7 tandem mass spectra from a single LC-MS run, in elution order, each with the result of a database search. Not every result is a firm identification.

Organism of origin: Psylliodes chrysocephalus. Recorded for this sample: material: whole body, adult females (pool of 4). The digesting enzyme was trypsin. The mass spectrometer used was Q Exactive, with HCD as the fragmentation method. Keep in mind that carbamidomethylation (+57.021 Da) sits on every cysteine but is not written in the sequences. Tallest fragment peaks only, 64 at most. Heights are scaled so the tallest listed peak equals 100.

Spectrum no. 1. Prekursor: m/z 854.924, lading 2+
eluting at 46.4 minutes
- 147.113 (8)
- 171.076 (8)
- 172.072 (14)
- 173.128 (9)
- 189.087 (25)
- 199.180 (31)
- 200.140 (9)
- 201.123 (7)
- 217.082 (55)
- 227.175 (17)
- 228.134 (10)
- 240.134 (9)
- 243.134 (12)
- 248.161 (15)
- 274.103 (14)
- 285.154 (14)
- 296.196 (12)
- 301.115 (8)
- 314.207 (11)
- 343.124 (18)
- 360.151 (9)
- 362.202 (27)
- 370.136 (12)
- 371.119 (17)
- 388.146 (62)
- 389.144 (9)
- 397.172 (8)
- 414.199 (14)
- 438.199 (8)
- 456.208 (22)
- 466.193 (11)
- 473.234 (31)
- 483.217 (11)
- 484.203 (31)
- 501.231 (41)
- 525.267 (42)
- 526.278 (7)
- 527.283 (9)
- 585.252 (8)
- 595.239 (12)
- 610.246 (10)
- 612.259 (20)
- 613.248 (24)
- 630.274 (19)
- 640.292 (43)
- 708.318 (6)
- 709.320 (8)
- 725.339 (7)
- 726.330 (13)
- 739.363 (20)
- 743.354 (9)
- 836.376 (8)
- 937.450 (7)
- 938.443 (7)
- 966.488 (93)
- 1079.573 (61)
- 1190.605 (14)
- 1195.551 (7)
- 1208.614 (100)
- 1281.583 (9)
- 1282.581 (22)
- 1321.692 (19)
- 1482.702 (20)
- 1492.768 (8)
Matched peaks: 147.113 = y1 +K; 248.161 = y2 +T; 362.202 = y3 +N; 525.267 = y4 +Y; 640.292 = y5 +D; 739.363 = y6 +V; 966.488 = y8 +IN; 1079.573 = y9 +I; 1208.614 = y10 +E; 1321.692 = y11 +I; 1492.768 = y13 +GN; 217.082 = b2 +SE; 274.103 = b3 +G; 388.146 = b4 +N; 501.231 = b5 +I; 630.274 = b6 +E; 743.354 = b7 +I; 836.376 = y7-17; 1190.605 = y10-18; 370.136 = b4-18; 371.119 = b4-17; 483.217 = b5-18; 484.203 = b5-17; 612.259 = b6-18; 613.248 = b6-17; 725.339 = b7-18; 726.330 = b7-17; 189.087 = a2; 360.151 = a4; 473.234 = a5; 172.072 = int(GN); 199.180 = int(II-28); 200.140 = int(NI-28); 227.175 = int(II); 228.134 = int(NI); 243.134 = int(IE); 285.154 = int(GNI); 301.115 = int(EGN); 414.199 = int(EGNI)
Shortlist:
* SEGNIEIINVDYNTK, probability 99%

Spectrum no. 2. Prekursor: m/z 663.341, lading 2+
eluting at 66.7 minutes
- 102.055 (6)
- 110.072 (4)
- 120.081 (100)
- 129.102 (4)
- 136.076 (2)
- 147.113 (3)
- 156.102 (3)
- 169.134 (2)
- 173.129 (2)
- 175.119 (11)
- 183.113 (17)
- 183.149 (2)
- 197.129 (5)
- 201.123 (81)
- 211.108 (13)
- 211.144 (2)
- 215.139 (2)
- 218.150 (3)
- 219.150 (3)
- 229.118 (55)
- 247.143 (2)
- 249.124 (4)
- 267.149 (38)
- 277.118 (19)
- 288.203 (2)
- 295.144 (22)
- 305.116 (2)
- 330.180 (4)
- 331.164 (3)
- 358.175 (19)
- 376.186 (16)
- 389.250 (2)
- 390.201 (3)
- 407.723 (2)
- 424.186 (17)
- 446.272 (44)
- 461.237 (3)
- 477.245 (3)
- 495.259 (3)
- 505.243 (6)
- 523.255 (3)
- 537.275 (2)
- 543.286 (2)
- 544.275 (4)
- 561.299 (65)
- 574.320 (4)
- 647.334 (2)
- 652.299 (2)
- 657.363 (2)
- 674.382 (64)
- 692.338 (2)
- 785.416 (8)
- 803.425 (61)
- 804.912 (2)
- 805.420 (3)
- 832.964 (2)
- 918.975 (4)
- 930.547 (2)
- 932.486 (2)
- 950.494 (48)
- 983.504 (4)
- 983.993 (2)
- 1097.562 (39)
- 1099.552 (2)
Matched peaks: 147.113 = y1 +K; 1097.562 = y9; 229.118 = b2 +EV; 376.186 = b3 +F; 950.494 = b8; 129.102 = y1-18; 211.108 = b2-18; 358.175 = b3-18; 932.486 = b8-18; 102.055 = a1; 201.123 = a2; 219.150 = int(VF-28); 247.143 = int(VF); 120.081 = F immonium; 136.076 = Y immonium
Shortlist:
* EVFALLYNDNK, probability 75%

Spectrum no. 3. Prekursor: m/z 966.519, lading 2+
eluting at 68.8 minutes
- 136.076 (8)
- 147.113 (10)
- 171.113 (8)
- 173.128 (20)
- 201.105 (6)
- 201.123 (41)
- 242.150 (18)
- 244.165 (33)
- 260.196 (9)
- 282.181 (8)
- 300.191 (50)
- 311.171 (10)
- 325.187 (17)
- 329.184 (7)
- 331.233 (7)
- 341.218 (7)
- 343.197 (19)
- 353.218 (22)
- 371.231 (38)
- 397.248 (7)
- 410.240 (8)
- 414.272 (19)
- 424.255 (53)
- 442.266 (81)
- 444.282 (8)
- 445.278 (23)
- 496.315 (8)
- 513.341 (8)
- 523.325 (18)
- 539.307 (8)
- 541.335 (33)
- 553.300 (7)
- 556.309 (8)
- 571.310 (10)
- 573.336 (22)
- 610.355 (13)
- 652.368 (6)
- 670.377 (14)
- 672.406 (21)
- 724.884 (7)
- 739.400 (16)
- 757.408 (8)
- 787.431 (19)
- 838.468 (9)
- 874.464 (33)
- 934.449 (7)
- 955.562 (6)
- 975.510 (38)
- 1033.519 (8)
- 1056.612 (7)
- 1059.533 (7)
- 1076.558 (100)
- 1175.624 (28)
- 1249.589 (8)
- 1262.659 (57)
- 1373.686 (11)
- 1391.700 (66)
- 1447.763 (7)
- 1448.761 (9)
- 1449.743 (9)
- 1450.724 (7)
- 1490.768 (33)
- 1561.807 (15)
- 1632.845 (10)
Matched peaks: 147.113 = y1 +K; 260.196 = y2 +L; 331.233 = y3 +A; 445.278 = y4 +N; 573.336 = y5 +Q; 672.406 = y6 +V; 787.431 = y7 +D; 874.464 = y8 +S; 975.510 = y9 +T; 1076.558 = y10 +T; 1175.624 = y11 +V; 1262.659 = y12 +S; 1391.700 = y13 +E; 1490.768 = y14 +V; 1561.807 = y15 +A; 1632.845 = y16 +A; 201.123 = b2 +SL; 300.191 = b3 +V; 371.231 = b4 +A; 442.266 = b5 +A; 541.335 = b6 +V; 670.377 = b7 +E; 757.408 = b8 +S; 556.309 = y5-17; 1059.533 = y10-17; 1373.686 = y13-18; 282.181 = b3-18; 353.218 = b4-18; 424.255 = b5-18; 523.325 = b6-18; 652.368 = b7-18; 739.400 = b8-18; 838.468 = b9-18; 173.128 = a2; 414.272 = a5; 513.341 = a6; 171.113 = int(VA); 242.150 = int(VAA); 341.218 = int(VAAV)
Shortlist:
* SLVAAVESVTTSDVQNALK, probability 99%

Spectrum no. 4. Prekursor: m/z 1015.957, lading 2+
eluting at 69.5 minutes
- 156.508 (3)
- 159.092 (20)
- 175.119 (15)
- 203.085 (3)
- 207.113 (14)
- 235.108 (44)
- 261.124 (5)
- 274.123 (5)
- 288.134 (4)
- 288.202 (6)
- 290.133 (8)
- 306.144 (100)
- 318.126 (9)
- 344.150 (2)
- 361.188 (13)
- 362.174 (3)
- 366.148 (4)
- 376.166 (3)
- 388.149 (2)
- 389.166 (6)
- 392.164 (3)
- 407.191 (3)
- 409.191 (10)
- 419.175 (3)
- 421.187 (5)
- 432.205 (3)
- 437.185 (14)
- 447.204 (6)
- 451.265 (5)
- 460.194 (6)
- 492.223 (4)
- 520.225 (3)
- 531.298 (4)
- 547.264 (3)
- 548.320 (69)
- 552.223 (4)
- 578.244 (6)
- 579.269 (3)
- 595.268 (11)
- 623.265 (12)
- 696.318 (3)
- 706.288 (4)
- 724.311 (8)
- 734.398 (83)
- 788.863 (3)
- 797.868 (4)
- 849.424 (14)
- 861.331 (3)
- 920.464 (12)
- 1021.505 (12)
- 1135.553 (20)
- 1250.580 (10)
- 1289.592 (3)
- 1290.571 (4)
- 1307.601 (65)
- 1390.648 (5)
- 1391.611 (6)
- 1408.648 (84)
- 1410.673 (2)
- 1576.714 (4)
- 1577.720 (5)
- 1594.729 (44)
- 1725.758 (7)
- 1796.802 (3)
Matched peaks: 175.119 = y1 +R; 288.202 = y2 +L; 451.265 = y3 +Y; 548.320 = y4 +P; 734.398 = y5 +W; 849.424 = y6 +D; 920.464 = y7 +A; 1021.505 = y8 +T; 1135.553 = y9 +N; 1250.580 = y10 +D; 1307.601 = y11 +G; 1408.648 = y12 +T; 1594.729 = y13 +W; 797.868 = y13^2+; 1725.758 = y14 +M; 1796.802 = y15 +A; 235.108 = b2 +YA; 306.144 = b3 +A; 437.185 = b4 +M; 623.265 = b5 +W; 724.311 = b6 +T; 1289.592 = y11-18; 1290.571 = y11-17; 1390.648 = y12-18; 1391.611 = y12-17; 696.318 = y12-17^2+; 1576.714 = y13-18; 788.863 = y13-18^2+; 288.134 = b3-18; 419.175 = b4-18; 207.113 = a2; 409.191 = a4; 595.268 = a5; 203.085 = int(AM); 261.124 = int(PY); 274.123 = int(AAM); 290.133 = int(MW-28); 318.126 = int(MW); 388.149 = int(TGDN); 389.166 = int(AMW); 447.204 = int(WPY); 159.092 = W immonium; 1577.720 = y13-18 M+1
Shortlist:
* YAAMWTGDNTADWPYLR, probability 99%

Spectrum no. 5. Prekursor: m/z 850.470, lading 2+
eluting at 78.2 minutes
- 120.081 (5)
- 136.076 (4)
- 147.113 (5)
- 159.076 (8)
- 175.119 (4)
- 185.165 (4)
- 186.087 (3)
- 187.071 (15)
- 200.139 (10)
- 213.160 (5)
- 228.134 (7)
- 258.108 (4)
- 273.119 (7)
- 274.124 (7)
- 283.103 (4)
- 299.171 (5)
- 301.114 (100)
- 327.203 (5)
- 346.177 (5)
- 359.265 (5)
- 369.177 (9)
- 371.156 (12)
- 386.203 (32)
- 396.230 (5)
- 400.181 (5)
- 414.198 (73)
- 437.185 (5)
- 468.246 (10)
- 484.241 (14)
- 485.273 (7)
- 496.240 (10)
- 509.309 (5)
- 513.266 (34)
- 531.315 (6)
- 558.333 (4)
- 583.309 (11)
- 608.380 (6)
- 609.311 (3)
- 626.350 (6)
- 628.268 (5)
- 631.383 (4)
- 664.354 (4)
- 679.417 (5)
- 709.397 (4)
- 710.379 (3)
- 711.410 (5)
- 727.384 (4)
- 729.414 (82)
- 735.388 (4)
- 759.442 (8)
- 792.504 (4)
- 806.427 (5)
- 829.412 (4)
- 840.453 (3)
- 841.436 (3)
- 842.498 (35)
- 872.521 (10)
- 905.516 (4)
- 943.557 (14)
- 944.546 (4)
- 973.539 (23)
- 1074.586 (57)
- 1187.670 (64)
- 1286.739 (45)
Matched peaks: 147.113 = y1 +K; 359.265 = y3 +IV; 531.315 = y5 +GD; 729.414 = y7 +PT; 842.498 = y8 +L; 973.539 = y9 +M; 1074.586 = y10 +T; 1187.670 = y11 +I; 1286.739 = y12 +V; 187.071 = b2 +DA; 301.114 = b3 +N; 414.198 = b4 +I; 513.266 = b5 +V; 626.350 = b6 +I; 711.410 = y7-18; 283.103 = b3-18; 496.240 = b5-17; 710.379 = b7-17; 159.076 = a2; 273.119 = a3; 386.203 = a4; 485.273 = a5; 185.165 = int(IV-28); 186.087 = int(AN); 200.139 = int(NI-28); 213.160 = int(IV); 228.134 = int(NI); 299.171 = int(ANI); 327.203 = int(NIV); 346.177 = int(ITM); 371.156 = int(PTGD); 484.241 = int(PTGDI); 583.309 = int(PTGDIV)
Shortlist:
* DANIVITMLPTGDIVK, probability 99%
Likely also present: LCYVALDFEQEMATAAASTSLEK/3 at m/z 850.07, with 274.124 = b2; 437.185 = b3; 664.354 = y6; 735.388 = y7; 806.427 = y8

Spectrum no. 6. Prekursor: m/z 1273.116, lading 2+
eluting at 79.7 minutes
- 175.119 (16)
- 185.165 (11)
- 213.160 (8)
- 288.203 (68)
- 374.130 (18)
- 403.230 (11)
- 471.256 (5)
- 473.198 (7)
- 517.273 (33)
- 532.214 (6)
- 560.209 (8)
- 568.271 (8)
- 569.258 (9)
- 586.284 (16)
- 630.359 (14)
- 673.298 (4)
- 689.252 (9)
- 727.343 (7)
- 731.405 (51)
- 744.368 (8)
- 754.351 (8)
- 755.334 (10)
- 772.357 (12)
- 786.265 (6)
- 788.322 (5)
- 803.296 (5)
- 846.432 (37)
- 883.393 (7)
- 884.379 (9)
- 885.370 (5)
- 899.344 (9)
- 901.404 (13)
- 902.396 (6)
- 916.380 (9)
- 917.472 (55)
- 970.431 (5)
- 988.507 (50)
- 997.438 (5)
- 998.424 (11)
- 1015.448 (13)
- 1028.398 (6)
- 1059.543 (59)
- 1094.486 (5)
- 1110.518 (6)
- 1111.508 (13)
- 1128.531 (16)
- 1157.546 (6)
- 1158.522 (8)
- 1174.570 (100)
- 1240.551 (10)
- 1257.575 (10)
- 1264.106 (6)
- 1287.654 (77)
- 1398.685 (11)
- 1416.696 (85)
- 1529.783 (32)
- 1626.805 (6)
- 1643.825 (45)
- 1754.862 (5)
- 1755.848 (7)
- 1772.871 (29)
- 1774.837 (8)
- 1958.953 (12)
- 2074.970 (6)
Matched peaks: 175.119 = y1 +R; 288.203 = y2 +L; 403.230 = y3 +D; 517.273 = y4 +N; 630.359 = y5 +I; 731.405 = y6 +T; 846.432 = y7 +D; 917.472 = y8 +A; 988.507 = y9 +A; 1059.543 = y10 +A; 1174.570 = y11 +D; 1287.654 = y12 +I; 1416.696 = y13 +E; 1529.783 = y14 +L; 1643.825 = y15 +N; 1772.871 = y16 +E; 1958.953 = y17 +W; 213.160 = b2 +LV; 471.256 = b5 +GSN; 586.284 = b6 +D; 772.357 = b7 +W; 901.404 = b8 +E; 1015.448 = b9 +N; 1128.531 = b10 +L; 1257.575 = b11 +E; 1157.546 = y11-17; 1398.685 = y13-18; 1626.805 = y15-17; 1754.862 = y16-18; 1755.848 = y16-17; 568.271 = b6-18; 569.258 = b6-17; 754.351 = b7-18; 755.334 = b7-17; 883.393 = b8-18; 884.379 = b8-17; 997.438 = b9-18; 998.424 = b9-17; 1110.518 = b10-18; 1111.508 = b10-17; 1240.551 = b11-17; 185.165 = a2; 744.368 = a7; 1264.106 = parent-17^2+; 374.130 = int(GSND)
Shortlist:
* LVGSNDWENLEIDAAADTINDLR at M+1, probability 90%

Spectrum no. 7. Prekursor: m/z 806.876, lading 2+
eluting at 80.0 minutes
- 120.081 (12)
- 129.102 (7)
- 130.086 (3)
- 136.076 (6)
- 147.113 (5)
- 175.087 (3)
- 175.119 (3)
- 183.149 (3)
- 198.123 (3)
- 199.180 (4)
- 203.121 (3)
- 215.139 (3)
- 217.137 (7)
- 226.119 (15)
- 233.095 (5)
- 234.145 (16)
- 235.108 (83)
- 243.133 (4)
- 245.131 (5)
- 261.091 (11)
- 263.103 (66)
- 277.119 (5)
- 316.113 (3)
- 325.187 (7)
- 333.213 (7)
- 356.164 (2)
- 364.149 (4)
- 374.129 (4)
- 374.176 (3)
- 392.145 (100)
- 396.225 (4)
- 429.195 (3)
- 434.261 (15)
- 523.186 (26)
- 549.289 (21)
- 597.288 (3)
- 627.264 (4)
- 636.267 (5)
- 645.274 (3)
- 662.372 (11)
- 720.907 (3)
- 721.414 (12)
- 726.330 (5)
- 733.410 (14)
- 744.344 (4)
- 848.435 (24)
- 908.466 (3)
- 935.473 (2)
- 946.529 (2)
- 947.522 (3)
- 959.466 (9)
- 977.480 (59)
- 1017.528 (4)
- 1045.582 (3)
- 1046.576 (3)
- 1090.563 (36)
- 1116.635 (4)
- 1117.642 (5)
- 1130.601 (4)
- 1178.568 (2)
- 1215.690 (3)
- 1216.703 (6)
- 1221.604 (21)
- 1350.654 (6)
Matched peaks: 147.113 = y1 +K; 234.145 = y2 +S; 333.213 = y3 +V; 434.261 = y4 +T; 549.289 = y5 +D; 662.372 = y6 +I; 733.410 = y7 +A; 848.435 = y8 +D; 977.480 = y9 +E; 1090.563 = y10 +I; 1221.604 = y11 +M; 1350.654 = y12 +E; 263.103 = b2 +DF; 392.145 = b3 +E; 523.186 = b4 +M; 636.267 = b5 +I; 129.102 = y1-18; 130.086 = y1-17; 959.466 = y9-18; 235.108 = a2; 364.149 = a3; 215.139 = int(IE-28); 217.137 = int(MI-28); 233.095 = int(EM-28); 243.133 = int(IE); 245.131 = int(MI); 261.091 = int(EM); 277.119 = int(FE); 316.113 = int(EDA); 356.164 = int(EMI-18); 374.176 = int(EMI); 429.195 = int(IEDA); 120.081 = F immonium
Shortlist:
* DFEMIEDAIDTVSK, probability 99%